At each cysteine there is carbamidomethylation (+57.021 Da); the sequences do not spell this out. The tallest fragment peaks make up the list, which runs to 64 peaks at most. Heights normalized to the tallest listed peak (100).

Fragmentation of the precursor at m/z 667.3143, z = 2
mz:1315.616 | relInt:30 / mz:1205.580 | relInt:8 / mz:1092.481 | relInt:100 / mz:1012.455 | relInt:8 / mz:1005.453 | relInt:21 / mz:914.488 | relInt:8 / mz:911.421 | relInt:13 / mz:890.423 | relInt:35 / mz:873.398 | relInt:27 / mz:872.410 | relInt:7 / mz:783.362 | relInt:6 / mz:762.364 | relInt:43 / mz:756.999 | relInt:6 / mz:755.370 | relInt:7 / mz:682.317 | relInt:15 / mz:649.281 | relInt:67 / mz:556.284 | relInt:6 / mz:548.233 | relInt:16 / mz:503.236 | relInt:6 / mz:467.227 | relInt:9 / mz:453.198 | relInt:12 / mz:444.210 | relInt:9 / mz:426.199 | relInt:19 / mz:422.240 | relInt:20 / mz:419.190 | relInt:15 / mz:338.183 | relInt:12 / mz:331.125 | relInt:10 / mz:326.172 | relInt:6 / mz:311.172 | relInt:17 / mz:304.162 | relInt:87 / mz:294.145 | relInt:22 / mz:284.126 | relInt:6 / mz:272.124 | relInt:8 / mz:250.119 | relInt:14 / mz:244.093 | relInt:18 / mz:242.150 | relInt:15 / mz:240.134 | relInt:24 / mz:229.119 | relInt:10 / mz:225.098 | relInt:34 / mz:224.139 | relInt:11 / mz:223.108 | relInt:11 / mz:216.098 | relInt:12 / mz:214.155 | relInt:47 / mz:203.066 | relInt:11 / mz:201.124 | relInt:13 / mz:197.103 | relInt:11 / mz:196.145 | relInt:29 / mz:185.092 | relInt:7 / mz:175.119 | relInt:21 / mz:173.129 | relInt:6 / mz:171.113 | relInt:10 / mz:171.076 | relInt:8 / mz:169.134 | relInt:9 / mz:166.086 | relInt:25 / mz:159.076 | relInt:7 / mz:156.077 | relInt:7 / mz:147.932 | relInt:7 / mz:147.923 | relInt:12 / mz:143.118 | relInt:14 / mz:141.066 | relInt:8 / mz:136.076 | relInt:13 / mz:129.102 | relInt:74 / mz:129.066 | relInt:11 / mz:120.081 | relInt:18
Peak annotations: 173.129: internal-LS-CO | 175.119: y1 | 201.124: internal-LS | 203.066: internal-SD | 214.155: a2 | 216.098: internal-DQ-CO | 224.139: b2-H2O | 242.150: b2 | 244.093: internal-DQ | 304.162: y2 | 311.172: b3-H2O | 331.125: internal-SDQ | 419.190: y3 | 426.199: b4-H2O | 444.210: b4 | 548.233: y4 | 649.281: y5 | 762.364: y6 | 872.410: y7-H2O | 873.398: y7-NH3 | 890.423: y7 | 1005.453: y8 | 1012.455: b9-H2O | 1092.481: y9
Suggested sequence: QLSDQLTEDER [very high]
Backbone bonds with an ion: 9 of 10
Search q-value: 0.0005
From protein: Probable glutaryl-CoA dehydrogenase, mitochondrial (F54D5.7, Q20772)
Location: 27-37
Protein's organism: Caenorhabditis elegans
Precursor neutral mass: 1332.614 Da
Peptide ends: one end was not made by the enzyme
Stretches of unproven order: Q1-L2

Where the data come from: Source species: Caenorhabditis elegans. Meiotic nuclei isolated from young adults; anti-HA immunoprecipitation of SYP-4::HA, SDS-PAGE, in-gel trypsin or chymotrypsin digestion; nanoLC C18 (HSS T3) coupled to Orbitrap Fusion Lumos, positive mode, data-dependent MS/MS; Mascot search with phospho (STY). Conditions of this sample: strain: syp-4::ha(ie29); gfp::cosa-1(meIs8); genotype: HA-tagged SYP-4, GFP-tagged COSA-1; material: meiotic nuclei from germline; time: young adult (48 hours after L1); medium: peptone-enriched nematode growth medium with E. coli OP50; treatment: bait: anti-HA antibody (SYP-4::HA); extract: anti-HA immunoprecipitation, in-gel digestion. The proteins underwent chymotrypsin digestion.